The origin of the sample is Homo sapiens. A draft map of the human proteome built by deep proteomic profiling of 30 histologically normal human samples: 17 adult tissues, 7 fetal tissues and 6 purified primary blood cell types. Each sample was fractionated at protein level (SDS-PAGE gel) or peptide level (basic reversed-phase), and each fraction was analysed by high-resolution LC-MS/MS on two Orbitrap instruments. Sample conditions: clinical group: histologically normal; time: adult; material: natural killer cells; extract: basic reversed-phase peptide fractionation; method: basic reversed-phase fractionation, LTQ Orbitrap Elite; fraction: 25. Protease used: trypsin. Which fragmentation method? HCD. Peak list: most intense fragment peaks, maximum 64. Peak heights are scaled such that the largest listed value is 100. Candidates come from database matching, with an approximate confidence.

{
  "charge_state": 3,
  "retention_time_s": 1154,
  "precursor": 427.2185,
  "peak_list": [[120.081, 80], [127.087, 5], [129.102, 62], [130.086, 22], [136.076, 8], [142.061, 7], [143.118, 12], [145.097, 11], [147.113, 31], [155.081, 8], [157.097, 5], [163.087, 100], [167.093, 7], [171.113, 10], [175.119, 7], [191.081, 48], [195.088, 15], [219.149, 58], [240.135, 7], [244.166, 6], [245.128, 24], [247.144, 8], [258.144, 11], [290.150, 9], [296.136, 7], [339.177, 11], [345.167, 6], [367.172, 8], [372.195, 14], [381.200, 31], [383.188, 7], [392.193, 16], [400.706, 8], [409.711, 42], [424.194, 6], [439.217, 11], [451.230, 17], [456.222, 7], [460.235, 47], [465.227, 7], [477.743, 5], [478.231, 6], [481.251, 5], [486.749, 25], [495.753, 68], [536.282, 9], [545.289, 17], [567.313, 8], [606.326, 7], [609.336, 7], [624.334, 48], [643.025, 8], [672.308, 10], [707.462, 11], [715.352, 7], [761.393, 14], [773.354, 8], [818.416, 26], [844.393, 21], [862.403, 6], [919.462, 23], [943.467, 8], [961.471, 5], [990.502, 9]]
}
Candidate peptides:
* [+43.0058]-FVATGHGKYEK (0.99)
Modifications: carbamylation on the N-terminus
Formula: C58H86N16O17
Theoretical neutral mass: 1278.6357 Da
Mass error: -1.6 ppm
Cleavages seen: 9 of 10
Organism: Homo sapiens
Precursor neutral mass: 1278.634 Da
Residues the ladder does not order: Y9-E10
Assignments: a1 = 163.087, immonium F = 120.081, y9^2+ = 495.753, y1-18 = 129.102, b1 = 191.081, y5 = 624.334, y8^2+ = 460.235, y7^2+ = 409.711, y1 = 147.113, y6^2+ = 381.200, y7 = 818.416, y9-18^2+ = 486.749, y8 = 919.462, y1-17 = 130.086, y10^2+ = 545.289, y8-18^2+ = 451.230, internal GH = 195.088, y6 = 761.393, y6-18^2+ = 372.195, internal VA-28 = 143.118, y2-18 = 258.144, y3 = 439.217, internal VA = 171.113, y9 = 990.502, y10-18^2+ = 536.282, b2 = 290.150, y4 = 567.313, immonium Y = 136.076, y7-18^2+ = 400.706, internal ATGH = 367.172, internal GH-28 = 167.093, internal TGH = 296.136, y5-18 = 606.326, internal GKYE = 478.231